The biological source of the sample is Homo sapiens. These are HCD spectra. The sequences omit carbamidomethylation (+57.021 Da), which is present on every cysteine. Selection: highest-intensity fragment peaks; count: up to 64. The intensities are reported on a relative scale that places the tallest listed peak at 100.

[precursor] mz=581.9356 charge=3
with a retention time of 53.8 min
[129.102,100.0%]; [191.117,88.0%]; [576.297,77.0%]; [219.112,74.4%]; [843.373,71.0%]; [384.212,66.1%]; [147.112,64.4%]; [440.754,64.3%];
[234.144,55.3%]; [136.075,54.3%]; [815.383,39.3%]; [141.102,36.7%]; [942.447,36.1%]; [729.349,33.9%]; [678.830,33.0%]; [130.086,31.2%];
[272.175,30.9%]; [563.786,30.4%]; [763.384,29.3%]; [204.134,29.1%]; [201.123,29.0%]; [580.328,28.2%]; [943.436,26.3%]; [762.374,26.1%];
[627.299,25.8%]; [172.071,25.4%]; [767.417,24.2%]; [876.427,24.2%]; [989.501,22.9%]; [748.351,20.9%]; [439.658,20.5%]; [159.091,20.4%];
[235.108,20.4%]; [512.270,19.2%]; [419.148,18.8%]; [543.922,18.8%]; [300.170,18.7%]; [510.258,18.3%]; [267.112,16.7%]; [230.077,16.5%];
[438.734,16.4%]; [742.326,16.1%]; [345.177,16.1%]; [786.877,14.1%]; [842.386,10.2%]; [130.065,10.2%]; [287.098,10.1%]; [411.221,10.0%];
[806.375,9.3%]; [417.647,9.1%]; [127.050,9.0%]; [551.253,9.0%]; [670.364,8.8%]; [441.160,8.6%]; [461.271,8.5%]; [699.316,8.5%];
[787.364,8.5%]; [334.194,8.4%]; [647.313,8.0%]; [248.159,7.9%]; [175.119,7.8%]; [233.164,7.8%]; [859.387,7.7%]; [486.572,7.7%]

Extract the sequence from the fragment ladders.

A precursor at m/z 581.9356 with charge 3+ means a neutral mass of 1742.785 Da.

For the y series, read from the C-terminus and start from water plus a proton (19.018):
y1 147.112: +128.094 = K
y2 234.144: +87.032 = S
y4 510.258: +276.114 = a gap consistent with E + F
y5 647.313: +137.055 = H
y6 748.351: +101.038 = T
y7 876.427: +128.076 = Q
y8 989.501: +113.074 = L/I
Remainder from the last y ion to MH+: 754.29 = a gap, left open

b series from the N-terminal end, starting value H+ (1.007):
b(n) 172.071: +171.064 = a gap consistent with G + N
b(n) 287.098: +115.027 = D

The complement of y 989.501 lies 468.20 from b 287.098: a gap, left open

What the steps support is [171.064]D[468.20]LQTH[276.114]SK; they leave the rest open. L is written for L/I.

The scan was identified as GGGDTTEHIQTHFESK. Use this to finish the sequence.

GGG accounts for the 171.064 gap (calc. 171.064).
TTEH accounts for the 468.20 gap (calc. 468.197).
FE accounts for the 276.114 gap (calc. 276.111).
Calculated mass 1742.786 Da; observed 1742.785 Da.

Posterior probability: 0.99
Peak identities: y1 (147.112), y2 (234.144), y4 (510.258), y5 (647.313), y6 (748.351), y7 (876.427), y8 (989.501), y9^2 (563.786), y11^2 (678.830), y12^2 (729.349), y13^2 (786.877), y14^2 (815.383), y14^3 (543.922), b3 (172.071), b4 (287.098), y1-18 (129.102), y1-17 (130.086), y3-18 (345.177), y7-17 (859.387), y14-18^2 (806.375), int GGD (230.077)